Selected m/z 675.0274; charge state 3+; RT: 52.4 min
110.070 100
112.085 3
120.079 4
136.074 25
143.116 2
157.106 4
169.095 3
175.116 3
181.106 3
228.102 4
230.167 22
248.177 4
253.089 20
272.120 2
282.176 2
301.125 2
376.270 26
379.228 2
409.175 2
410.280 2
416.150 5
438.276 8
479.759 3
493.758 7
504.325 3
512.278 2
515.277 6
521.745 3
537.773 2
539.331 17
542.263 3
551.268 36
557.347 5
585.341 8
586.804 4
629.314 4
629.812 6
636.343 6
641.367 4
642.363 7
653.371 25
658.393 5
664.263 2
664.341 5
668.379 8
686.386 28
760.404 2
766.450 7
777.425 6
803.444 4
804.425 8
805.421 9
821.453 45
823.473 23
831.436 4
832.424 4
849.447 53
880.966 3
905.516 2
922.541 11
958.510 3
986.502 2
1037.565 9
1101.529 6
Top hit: RPAIFTYHDVGLNYK(+229.16) (prob. 99%)
PTMs: a TMT 6/10/11-plex tag on K15 | Precursor mass error: -14.1 ppm | Share of listed intensity explained: 85% | Backbone bonds with an ion: 11 of 14 | Stretches of unproven order: R1-I4
Fragment matches:
110.070 → imm. H
112.085 → imm. R-NH3
120.079 → imm. F
136.074 → imm. Y
169.095 → int(PA)
230.167 → tag ion
253.089 → int(HD)
272.120 → int(DVG)
282.176 → int(PAI)
301.125 → int(YH)
376.270 → y1
409.175 → int(HDVG)
410.280 → a4
416.150 → int(YHD)
438.276 → b4
493.758 → b8++
539.331 → y2
542.263 → b9-H2O++
551.268 → b9++
557.347 → a5
585.341 → b5
629.314 → b11++
629.812 → b11++ isotope
636.343 → y3-NH3
653.371 → y3
658.393 → a6
668.379 → b6-H2O
686.386 → b6
766.450 → y4
821.453 → a7
823.473 → y5
831.436 → b7-H2O
832.424 → b7-NH3
849.447 → b7
905.516 → y6-NH3
922.541 → y6
958.510 → a8
986.502 → b8
1037.565 → y7
1101.529 → b9

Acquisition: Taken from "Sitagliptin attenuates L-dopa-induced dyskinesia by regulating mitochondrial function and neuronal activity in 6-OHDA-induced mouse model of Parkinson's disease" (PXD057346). Organism: Mus musculus. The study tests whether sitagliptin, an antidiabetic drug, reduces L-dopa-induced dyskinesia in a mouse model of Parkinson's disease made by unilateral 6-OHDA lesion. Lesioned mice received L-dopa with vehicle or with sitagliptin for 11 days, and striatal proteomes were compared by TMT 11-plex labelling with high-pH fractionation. Sample details: run type: fraction series; material: striatum; mixed conditions: vehicle + L-dopa and sitagliptin + L-dopa; fraction: fraction 07. Enzymatic digestion was performed using trypsin. Spectra were recorded on Orbitrap Exploris 240 using HCD fragmentation.